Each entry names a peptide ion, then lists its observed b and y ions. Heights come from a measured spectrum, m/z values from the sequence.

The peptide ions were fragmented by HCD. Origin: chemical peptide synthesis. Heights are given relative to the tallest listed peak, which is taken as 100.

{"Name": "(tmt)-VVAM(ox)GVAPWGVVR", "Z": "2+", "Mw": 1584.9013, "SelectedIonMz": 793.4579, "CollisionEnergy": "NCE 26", "peaks": [[175.1190,40,"y1"],[274.1874,4,"y2"],[329.2386,100,"b1"],[428.3070,64,"b2"],[430.2773,6,"y4"],[499.3441,38,"b3"],[646.3796,18,"b4"],[703.4010,6,"b5"],[713.4093,34,"y6"],[784.4464,55,"y7"],[802.4694,26,"b6"],[873.5065,48,"b7"],[883.5148,7,"y8"],[940.5363,28,"y9"],[1087.5717,12,"y10"],[1156.6387,4,"b9"],[1158.6088,28,"y11"],[1257.6772,39,"y12"],[1312.7285,4,"b11"],[1411.7969,9,"b12"]]}

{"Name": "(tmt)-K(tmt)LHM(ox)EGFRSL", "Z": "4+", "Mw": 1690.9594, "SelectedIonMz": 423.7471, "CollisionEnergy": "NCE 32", "peaks": [[110.0706,20,"imm(H)"],[132.1019,2,"y1"],[219.1339,2,"y2"],[279.8619,16,"b3^3+"],[294.2177,11,"b1^2+"],[328.8737,8,"b4^3+"],[350.7597,50,"b2^2+"],[371.8879,2,"b5^3+"],[375.2350,7,"y3"],[390.8950,2,"b6^3+"],[419.2892,100,"b3^2+"],[428.2051,2,"y7^2+"],[491.9515,3,"b8^3+"],[492.8069,1,"b4^2+"],[522.3035,6,"y4"],[579.3250,35,"y5"],[587.4281,2,"b1"],[700.5121,2,"b2"],[708.3675,18,"y6"]]}

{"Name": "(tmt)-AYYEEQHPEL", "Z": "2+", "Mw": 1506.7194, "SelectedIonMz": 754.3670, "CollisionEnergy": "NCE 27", "peaks": [[261.1445,3,"y2"],[301.2073,5,"b1"],[358.1973,100,"y3"],[464.2707,3,"b2"],[495.2562,10,"y4"],[575.7720,55,"b7^2+"],[623.3148,5,"y5"],[624.2983,7,"b8^2+"],[627.3340,5,"b3"],[752.3574,2,"y6"],[756.3766,10,"b4"],[885.4192,16,"b5"],[1013.4777,45,"b6"],[1150.5366,45,"b7"],[1207.5266,1,"y9"]]}

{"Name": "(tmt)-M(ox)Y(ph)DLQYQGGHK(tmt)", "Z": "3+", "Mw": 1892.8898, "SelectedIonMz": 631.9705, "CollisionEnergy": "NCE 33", "peaks": [[257.1710,33,"y2^2+"],[285.6817,17,"y3^2+"],[314.1924,41,"y4^2+"],[376.2757,42,"y1"],[377.2056,2,"b1"],[378.2217,17,"y5^2+"],[459.7534,46,"y6^2+"],[513.3347,22,"y2"],[523.7827,5,"y7^2+"],[570.3561,20,"y3"],[580.3247,14,"y8^2+"],[627.3776,100,"y4"],[637.8382,1,"y9^2+"],[735.2622,41,"b3"],[755.4362,22,"y5"],[759.3530,2,"y10^2+"],[759.8179,4,"b10^2+"],[848.3463,25,"b4"],[918.4995,17,"y6"],[976.4048,40,"b5"],[1139.4681,10,"b6"],[1267.5267,3,"b7"],[1381.5697,3,"b9"]]}

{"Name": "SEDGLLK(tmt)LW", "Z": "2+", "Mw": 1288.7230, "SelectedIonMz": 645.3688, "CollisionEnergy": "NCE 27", "peaks": [[205.0972,22,"y1"],[217.0819,25,"b2"],[318.1812,38,"y2"],[332.1089,10,"b3"],[389.1303,12,"b4"],[486.7818,44,"b7^2+"],[502.2144,14,"b5"],[543.3239,27,"b8^2+"],[615.2985,7,"b6"],[675.4391,95,"y3"],[788.5232,100,"y4"],[901.6072,14,"y5"],[958.6287,25,"y6"],[972.5563,78,"b7"],[1073.6556,41,"y7"],[1085.6404,21,"b8"]]}

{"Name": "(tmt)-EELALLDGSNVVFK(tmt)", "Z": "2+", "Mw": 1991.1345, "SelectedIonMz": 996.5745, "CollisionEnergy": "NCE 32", "peaks": [[359.2128,28,"b1"],[376.2757,55,"y1"],[488.2554,55,"b2"],[523.3442,74,"y2"],[601.3395,51,"b3"],[622.4125,42,"y3"],[672.3766,85,"b4"],[721.4810,13,"y4"],[785.4606,81,"b5"],[835.5239,12,"y5"],[898.5447,46,"b6"],[922.5559,9,"y6"],[979.5774,100,"y7"],[1013.5717,90,"b7"],[1070.5931,8,"b8"],[1094.6044,49,"y8"],[1157.6251,8,"b9"],[1207.6884,39,"y9"],[1271.6681,14,"b10"],[1320.7725,23,"y10"],[1370.7365,17,"b11"],[1391.8096,18,"y11"],[1469.8049,17,"b12"],[1504.8937,10,"y12"],[1616.8733,7,"b13"],[1633.9363,7,"y13"]]}